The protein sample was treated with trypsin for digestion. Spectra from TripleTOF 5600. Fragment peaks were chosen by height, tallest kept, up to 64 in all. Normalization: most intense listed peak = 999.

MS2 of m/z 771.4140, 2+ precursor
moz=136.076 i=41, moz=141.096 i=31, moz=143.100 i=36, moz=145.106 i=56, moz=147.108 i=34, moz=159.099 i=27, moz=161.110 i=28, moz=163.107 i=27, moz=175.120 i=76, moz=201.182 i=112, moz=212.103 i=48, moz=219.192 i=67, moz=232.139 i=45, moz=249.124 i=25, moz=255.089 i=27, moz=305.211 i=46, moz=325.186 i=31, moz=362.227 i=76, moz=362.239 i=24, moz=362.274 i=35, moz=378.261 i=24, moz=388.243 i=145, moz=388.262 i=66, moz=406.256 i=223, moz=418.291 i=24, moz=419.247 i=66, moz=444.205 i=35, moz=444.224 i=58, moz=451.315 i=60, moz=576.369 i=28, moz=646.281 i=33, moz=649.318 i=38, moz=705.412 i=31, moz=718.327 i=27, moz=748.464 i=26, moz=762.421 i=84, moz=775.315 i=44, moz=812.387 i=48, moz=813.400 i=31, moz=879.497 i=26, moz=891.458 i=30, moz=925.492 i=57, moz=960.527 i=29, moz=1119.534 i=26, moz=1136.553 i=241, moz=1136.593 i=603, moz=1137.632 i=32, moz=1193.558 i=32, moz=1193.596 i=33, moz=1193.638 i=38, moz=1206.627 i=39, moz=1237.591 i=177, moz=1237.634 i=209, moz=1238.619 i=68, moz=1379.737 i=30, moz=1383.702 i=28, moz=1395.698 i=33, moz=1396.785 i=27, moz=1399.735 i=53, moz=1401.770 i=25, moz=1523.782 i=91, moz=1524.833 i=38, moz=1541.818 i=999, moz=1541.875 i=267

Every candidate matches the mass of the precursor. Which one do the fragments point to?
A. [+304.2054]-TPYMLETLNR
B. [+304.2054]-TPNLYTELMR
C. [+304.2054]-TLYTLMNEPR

B, that is, [+304.2054]-TPNLYTELMR. Tally of matched b and y ions: 3 for A, 6 for B and 3 for C.

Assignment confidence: high, 99%
Fragment matches:
y1	175.120
y3	419.247
y6	812.387
y7	925.492
y9	1136.593
b1	406.256
y9-NH3	1119.534
a1	378.261
precursor-H2O²⁺	762.421
imm(Y)	136.076
Another precursor seems to contribute: [+304.2054]-SLAEGESVEFAIESDPDGR (3+, m/z 771.37): y4 444.224, b3 576.369, y6 646.281, b4 705.412, b9 1206.627